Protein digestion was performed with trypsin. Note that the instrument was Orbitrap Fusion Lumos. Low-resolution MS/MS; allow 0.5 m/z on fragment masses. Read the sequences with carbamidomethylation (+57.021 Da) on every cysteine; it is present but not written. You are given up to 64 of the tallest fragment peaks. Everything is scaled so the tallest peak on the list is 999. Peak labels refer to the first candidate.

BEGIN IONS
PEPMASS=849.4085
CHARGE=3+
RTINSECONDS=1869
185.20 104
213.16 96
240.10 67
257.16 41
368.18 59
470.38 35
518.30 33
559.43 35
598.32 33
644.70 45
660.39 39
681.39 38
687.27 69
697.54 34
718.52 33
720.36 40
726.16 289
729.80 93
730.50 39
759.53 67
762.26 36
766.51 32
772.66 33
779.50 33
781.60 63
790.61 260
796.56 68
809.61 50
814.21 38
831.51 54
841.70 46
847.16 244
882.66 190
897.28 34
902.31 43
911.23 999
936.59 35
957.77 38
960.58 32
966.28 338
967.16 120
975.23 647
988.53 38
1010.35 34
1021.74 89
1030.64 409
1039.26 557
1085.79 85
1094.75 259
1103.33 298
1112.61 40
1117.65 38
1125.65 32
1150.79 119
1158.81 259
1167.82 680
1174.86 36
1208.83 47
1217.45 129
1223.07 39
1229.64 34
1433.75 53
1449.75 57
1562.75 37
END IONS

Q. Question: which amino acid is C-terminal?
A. R (arginine).

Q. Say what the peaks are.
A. [(911.23, "y16++"), (1167.82, "y20++"), (975.23, "y17++"), (1039.26, "y18++"), (966.28, "y17-NH3++ or y17-H2O++"), (1103.33, "y19++"), (726.16, "b6"), (790.61, "y13++"), (1158.81, "y20-NH3++ or y20-H2O++"), (847.16, "y14++"), (882.66, "y15++"), (1217.45, "y21++"), (185.20, "a2"), (213.16, "b2"), (598.32, "b5")]

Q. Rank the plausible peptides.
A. IVEQQQGAIEGFEEQAEAERER
Confidence: secure

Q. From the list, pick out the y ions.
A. y13, y14, y15, y16, y17, y18, y19, y20 and y21.

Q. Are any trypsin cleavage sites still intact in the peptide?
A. Cleavage did not occur after R20; the total is 1.